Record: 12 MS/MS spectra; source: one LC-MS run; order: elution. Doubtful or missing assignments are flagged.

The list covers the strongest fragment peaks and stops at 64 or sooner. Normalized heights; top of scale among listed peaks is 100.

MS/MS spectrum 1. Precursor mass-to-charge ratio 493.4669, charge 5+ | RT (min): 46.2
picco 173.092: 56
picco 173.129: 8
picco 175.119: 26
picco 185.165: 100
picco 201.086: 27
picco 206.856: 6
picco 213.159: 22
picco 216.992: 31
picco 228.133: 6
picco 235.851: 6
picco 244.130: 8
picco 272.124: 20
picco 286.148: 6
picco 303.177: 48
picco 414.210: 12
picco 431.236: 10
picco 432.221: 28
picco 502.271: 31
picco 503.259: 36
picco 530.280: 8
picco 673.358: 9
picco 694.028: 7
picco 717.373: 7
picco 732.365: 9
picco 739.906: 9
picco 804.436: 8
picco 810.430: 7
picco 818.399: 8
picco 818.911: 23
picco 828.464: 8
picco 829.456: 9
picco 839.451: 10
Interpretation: IVTAAEAEAEKDRLHGVGIAQ(+0.98)QR (moderate); IVTAAEAEAEKDRLHGVGIAQQ(+0.98)R (very weak)
These differ only in where the modification sits.
Organism: Streptococcus mutans
Annotation under the best match: 185.17 a2, 173.09 int. TA, 303.18 y2, 503.26 y4, 432.22 y3, 201.09 int. AE, 175.12 y1, 213.16 b2, 272.12 int. AAE, 414.21 y3-H2O, 673.36 y6, 739.91 y13²⁺, 829.46 y8, 244.13 int. KD, 804.44 y14²⁺, 717.37 y20³⁺, 286.15 y2-NH3

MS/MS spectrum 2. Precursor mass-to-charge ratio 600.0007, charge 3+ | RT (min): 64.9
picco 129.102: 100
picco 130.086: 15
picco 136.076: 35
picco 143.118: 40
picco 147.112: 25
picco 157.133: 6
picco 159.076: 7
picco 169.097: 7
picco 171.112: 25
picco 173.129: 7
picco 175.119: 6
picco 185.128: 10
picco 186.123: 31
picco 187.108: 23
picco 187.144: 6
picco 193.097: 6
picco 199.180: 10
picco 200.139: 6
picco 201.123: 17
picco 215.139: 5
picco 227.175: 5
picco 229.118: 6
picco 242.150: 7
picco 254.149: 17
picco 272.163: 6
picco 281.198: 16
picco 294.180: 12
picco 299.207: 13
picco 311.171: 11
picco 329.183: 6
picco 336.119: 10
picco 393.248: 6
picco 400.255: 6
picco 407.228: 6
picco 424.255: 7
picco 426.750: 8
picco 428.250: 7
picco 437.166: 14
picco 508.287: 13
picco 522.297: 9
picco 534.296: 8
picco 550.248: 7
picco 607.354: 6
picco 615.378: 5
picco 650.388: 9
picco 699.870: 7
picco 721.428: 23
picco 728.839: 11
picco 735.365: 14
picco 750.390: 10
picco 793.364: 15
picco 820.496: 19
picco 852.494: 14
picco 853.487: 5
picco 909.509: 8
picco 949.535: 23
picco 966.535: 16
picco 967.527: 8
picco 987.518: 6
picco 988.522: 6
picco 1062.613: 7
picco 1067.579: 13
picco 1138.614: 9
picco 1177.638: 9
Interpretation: GKLTGYDIEVAKEVFK as its M+1 isotope (very strong)
Mods: none | Chemical formula: C83H133N19O25 | Cleavages seen: 13 of 15
Annotation: 129.10 y1-H2O, 136.08 imm(Y), 186.12 b2, 147.11 y1, 721.43 y6, 949.54 y8, 820.50 y7, 281.20 b3-H2O, 130.09 y1-NH3, 735.37 b7, 437.17 int. TGYD, 299.21 b3, 294.18 y2, 311.17 int. AKE-H2O, 336.12 int. GYD, 522.30 y4, 1177.64 y10, 650.39 y5, 169.10 b2-NH3, 1062.61 y9, 428.25 int. EVAK, 400.26 b4, 329.18 int. AKE, 393.25 y3

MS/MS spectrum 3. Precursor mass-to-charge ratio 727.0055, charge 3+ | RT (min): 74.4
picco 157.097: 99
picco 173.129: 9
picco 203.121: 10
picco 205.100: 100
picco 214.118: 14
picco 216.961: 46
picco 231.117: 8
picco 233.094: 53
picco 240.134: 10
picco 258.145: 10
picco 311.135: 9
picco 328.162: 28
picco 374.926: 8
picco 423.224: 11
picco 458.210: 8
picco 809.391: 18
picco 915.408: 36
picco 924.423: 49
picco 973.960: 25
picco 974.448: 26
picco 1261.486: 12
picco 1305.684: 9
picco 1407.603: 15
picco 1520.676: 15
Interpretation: TMVNNVISMDKDDVATFEK with a sodium ion in place of a proton (+21.982 Da); the site is not settled (weak)
Annotation: 205.10 a2, 233.09 b2, 924.42 y8, 915.41 y16-H2O²⁺, 328.16 int. VNN, 973.96 y17²⁺, 809.39 y7, 1407.60 y12, 1520.68 y13, 214.12 int. VN, 423.22 y3, 203.12 int. MV-CO, 258.15 y2-H2O, 231.12 int. MV

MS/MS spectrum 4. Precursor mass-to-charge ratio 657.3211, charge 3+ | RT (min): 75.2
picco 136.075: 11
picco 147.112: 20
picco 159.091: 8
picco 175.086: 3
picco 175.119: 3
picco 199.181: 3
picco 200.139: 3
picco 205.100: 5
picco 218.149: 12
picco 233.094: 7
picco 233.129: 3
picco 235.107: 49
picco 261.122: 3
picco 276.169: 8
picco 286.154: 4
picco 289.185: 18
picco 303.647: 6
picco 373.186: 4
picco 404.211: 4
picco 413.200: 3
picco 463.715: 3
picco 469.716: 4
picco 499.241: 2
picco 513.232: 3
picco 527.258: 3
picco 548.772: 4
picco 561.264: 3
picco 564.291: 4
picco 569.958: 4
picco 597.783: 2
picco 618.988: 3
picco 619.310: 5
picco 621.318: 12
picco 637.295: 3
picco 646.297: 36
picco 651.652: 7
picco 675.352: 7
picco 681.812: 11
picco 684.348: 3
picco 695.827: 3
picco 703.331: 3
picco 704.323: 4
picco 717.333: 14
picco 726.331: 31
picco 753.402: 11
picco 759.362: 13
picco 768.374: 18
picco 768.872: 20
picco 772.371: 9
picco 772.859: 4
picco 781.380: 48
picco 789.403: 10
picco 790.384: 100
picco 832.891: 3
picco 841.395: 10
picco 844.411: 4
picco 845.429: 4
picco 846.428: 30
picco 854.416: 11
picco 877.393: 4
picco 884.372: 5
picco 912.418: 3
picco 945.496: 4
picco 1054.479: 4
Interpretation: not identified

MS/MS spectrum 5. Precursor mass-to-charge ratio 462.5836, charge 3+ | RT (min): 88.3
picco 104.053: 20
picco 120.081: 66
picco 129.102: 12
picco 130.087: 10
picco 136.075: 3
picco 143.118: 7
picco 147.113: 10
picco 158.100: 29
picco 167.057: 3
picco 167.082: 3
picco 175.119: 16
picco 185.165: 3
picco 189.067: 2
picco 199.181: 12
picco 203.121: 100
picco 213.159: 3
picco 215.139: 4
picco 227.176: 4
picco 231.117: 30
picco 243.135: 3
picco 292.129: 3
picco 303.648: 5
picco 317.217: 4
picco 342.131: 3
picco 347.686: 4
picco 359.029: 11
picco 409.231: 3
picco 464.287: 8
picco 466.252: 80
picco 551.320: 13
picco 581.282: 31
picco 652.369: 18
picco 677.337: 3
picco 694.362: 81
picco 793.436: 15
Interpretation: ILEETFTSFGIK as its M+1 isotope (very strong)
Mods: none | Chemical formula: C65H101N13O20 | Cleavages seen: 6 of 11 | Organism: Streptococcus mutans
Annotation: 120.08 imm(F), 652.37 y6, 551.32 y5, 129.10 y1-H2O, 199.18 a2, 147.11 y1, 130.09 y1-NH3, 464.29 y4, 317.22 y3, 227.18 b2, 292.13 int. SFG

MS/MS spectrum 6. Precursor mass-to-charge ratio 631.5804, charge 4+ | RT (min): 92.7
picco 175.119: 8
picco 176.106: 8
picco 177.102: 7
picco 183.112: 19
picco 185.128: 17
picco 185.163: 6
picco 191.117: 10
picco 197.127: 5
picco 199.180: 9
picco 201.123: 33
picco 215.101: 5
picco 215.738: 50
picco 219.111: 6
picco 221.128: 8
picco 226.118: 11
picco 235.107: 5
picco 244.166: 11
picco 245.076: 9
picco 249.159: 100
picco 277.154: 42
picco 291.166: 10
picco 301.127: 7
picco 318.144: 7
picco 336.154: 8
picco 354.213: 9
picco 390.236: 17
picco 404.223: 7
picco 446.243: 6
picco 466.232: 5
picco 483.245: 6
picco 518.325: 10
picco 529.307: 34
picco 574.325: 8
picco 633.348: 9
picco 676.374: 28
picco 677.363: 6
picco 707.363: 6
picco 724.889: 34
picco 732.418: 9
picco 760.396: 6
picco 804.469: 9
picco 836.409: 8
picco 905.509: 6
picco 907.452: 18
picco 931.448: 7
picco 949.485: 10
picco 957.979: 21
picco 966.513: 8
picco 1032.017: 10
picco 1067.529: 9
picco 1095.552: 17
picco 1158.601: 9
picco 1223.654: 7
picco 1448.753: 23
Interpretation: YLLAFTSFMPQKQ(+0.98)SFVDKVGSK as its M+1 isotope (strong)
Mods: deamidation on Q13 | Chemical formula: C118H180N26O33S | Cleavages seen: 13 of 21 | Organism: Streptococcus mutans
Annotation: 249.16 a2, 277.15 b2, 724.89 y13²⁺, 676.37 y12²⁺, 1448.75 y13, 957.98 y17²⁺, 907.45 y16²⁺, 1095.55 y10, 185.13 int. LA, 390.24 b3, 226.12 int. PQ, 191.12 int. AF-CO, 949.49 y9-NH3, 291.17 y3, 518.33 y5, 354.21 int. PQK, 633.35 y6, 732.42 y7, 966.51 y9, 336.15 int. FTS, 1223.65 y11, 318.14 int. FTS-H2O, 219.11 int. AF, 235.11 int. SF, 215.10 int. VD

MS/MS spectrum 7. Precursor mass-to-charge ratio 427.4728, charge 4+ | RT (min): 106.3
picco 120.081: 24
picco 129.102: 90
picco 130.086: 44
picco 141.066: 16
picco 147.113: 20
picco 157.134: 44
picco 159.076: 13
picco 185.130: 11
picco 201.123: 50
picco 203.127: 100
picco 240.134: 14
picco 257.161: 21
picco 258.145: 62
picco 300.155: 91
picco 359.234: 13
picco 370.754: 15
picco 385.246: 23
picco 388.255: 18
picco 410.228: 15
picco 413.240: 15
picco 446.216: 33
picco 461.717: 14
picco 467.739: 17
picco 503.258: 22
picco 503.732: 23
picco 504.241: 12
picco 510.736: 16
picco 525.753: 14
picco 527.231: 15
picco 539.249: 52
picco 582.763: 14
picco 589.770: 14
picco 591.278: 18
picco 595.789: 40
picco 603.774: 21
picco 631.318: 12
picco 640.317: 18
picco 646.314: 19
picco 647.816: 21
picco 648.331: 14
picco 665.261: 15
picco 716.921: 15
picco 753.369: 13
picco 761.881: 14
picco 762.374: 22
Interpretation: LADIIMVLAPDEIQK plus a calcium ion in place of two protons (+37.947 Da), site not determined (strong)
Organism: Streptococcus mutans
Annotation: 300.16 b3, 129.10 y1-H2O, 258.15 y2-NH3, 130.09 y1-NH3, 157.13 a2, 385.25 a4, 257.16 y2-H2O, 647.82 y11²⁺, 147.11 y1, 591.28 y10²⁺, 388.26 y3, 413.24 b4, 525.75 y9²⁺, 761.88 y13²⁺, 582.76 y10-NH3²⁺, 753.37 y13-NH3²⁺, 185.13 b2

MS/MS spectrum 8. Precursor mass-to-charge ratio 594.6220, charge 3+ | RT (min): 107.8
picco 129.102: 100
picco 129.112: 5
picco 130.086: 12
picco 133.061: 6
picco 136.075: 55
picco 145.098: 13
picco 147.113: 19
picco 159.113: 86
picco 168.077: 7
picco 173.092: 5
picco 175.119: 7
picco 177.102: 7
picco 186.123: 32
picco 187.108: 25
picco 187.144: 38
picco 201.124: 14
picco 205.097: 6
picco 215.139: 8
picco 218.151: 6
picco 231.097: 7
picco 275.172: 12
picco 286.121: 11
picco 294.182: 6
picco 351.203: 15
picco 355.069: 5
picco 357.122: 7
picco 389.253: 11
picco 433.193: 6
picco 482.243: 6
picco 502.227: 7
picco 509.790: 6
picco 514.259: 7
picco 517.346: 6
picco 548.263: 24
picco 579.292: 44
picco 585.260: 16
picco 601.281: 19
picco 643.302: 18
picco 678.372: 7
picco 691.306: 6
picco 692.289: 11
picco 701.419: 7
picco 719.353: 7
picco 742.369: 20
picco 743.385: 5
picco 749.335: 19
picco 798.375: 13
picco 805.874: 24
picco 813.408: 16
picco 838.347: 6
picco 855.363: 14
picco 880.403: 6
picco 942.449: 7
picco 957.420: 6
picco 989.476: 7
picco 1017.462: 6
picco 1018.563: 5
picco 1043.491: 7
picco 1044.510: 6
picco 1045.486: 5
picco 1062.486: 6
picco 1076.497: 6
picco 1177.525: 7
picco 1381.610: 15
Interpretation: SVTIGFDNTFVPMGFK plus a sodium ion in place of a proton (+21.982 Da), site not determined (strong)
Organism: Streptococcus mutans
Annotation: 129.10 y1-H2O, 159.11 a2, 579.29 y5, 187.11 b2, 147.11 y1, 1381.61 y12, 351.20 y3, 798.38 y14²⁺, 130.09 y1-NH3, 286.12 int. PMG, 1177.53 y10, 678.37 y6, 691.31 y12²⁺, 482.24 y4, 294.18 y2, 957.42 b9

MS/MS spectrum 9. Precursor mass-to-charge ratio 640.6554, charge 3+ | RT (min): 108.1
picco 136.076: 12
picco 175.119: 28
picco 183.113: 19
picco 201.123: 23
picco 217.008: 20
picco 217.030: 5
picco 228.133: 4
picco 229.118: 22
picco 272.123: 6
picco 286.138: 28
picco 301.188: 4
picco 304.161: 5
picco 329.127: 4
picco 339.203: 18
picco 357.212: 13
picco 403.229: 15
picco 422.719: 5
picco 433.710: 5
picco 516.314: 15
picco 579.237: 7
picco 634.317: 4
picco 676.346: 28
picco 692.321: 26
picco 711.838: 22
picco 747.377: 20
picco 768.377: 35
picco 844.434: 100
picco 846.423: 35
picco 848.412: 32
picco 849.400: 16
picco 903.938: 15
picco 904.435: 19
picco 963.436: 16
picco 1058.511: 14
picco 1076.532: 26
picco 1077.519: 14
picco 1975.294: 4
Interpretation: LDGVINIDVDPAC(+57.02)LVER + a sodium ion in place of a proton (+21.982 Da) (site open) (strong)
Organism: Streptococcus mutans
Annotation: 844.43 y7, 768.38 y13²⁺, 846.42 y15²⁺, 286.14 b3, 175.12 y1, 676.35 y5, 1076.53 b10, 201.12 a2, 229.12 b2, 711.84 y12²⁺, 747.38 y6, 904.44 y16²⁺ M+1, 403.23 y3, 903.94 y16²⁺, 516.31 y4, 272.12 int. DGV, 422.72 y7²⁺, 304.16 y2, 228.13 int. IN, 329.13 int. PAC(+57.02)

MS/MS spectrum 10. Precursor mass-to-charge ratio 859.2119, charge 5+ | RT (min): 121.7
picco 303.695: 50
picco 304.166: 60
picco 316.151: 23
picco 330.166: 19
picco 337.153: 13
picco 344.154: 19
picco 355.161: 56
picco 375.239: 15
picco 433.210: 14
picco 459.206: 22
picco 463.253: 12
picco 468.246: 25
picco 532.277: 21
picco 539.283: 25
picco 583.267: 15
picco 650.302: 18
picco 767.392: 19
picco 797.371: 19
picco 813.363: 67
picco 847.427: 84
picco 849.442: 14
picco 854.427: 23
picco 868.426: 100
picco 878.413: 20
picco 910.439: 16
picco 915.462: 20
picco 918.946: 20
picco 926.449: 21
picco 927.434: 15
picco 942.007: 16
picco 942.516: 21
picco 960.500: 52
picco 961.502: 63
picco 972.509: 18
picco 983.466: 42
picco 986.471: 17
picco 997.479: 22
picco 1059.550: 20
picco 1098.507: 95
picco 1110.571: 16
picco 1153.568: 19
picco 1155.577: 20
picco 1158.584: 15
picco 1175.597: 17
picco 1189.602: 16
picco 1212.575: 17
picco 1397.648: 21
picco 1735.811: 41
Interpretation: SIEEPQELAIDSLDVTQN(+0.98)ITEETPQIEDFKVESEEASK (moderate); SIEEPQELAIDSLDVTQNITEETPQIEDFKVESEEASK as its M+1 isotope (very weak)
Deamidation and a 13C precursor both add about 1 Da.
Organism: Streptococcus mutans
Annotation under the best match: 868.43 y15²⁺, 1098.51 y19²⁺, 813.36 b7, 355.16 int. EPQ, 983.47 y17²⁺, 1735.81 y15, 468.25 int. PQEL, 539.28 int. PQELA, 316.15 int. IDS, 997.48 b9, 459.21 b4, 926.45 b8, 1397.65 y12, 878.41 y8, 918.95 y16²⁺, 1153.57 y10, 330.17 b3, 650.30 y6, 1212.58 y21²⁺, 910.44 y16-NH3²⁺, 1110.57 b10, 375.24 int. FKV, 337.15 int. EPQ-H2O

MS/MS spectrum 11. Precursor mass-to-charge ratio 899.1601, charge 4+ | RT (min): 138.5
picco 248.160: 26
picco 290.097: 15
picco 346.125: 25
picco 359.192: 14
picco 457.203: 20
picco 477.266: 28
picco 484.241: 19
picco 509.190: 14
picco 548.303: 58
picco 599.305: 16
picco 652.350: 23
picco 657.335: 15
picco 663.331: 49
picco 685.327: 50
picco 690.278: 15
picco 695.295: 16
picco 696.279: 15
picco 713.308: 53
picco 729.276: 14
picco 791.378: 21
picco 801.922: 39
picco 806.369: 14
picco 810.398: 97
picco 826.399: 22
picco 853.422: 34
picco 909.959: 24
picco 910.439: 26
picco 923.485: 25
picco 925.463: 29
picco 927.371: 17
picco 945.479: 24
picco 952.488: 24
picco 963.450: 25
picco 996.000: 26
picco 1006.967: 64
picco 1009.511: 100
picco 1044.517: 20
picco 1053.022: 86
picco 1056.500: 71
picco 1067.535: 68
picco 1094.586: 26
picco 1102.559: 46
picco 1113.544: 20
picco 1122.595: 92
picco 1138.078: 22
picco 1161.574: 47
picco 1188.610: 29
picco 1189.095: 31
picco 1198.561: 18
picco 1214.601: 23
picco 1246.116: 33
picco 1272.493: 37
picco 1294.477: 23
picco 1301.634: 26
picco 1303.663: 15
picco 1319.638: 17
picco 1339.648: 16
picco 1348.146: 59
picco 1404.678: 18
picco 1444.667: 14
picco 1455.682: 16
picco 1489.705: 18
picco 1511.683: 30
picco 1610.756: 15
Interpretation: not identified

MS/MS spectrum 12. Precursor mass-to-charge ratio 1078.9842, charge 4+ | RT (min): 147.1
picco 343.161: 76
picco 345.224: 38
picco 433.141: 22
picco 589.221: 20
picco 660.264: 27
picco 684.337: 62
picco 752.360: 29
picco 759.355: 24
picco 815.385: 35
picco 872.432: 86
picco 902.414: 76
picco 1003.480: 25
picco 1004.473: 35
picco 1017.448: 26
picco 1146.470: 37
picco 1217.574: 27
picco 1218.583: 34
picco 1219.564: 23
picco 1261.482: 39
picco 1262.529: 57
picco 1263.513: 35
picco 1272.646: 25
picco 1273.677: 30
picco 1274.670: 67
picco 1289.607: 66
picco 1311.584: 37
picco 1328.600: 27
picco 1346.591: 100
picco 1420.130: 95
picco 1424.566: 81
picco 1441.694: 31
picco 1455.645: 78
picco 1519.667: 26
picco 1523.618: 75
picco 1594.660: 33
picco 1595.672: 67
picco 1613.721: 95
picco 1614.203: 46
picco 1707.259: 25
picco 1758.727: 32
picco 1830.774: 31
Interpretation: NLDMDALGASVGMQAFAN(+0.98)NIIEHAAYAVYDEDSMSHDVAR (weak); NLDMDALGASVGMQAFANN(+0.98)IIEHAAYAVYDEDSMSHDVAR (very weak)
These differ only in where the modification sits.
Annotation under the best match: 1346.59 y24²⁺, 1613.72 y29²⁺, 1420.13 y25²⁺, 1424.57 y12, 1455.65 y26²⁺, 902.41 y8, 343.16 b3, 1523.62 y13, 684.34 y6, 345.22 y3, 1146.47 y10, 815.39 y7, 1218.58 y34³⁺, 1594.66 y14, 660.26 b6, 1017.45 y9, 1519.67 y27²⁺, 589.22 b5

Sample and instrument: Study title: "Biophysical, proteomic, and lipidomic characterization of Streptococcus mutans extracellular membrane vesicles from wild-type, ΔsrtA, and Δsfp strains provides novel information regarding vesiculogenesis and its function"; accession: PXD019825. Sample organism: Streptococcus mutans serotype C. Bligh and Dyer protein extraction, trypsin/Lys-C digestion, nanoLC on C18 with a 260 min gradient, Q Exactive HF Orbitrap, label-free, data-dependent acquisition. Proteins were subjected to digestion with trypsin. Instrument: Q Exactive HF.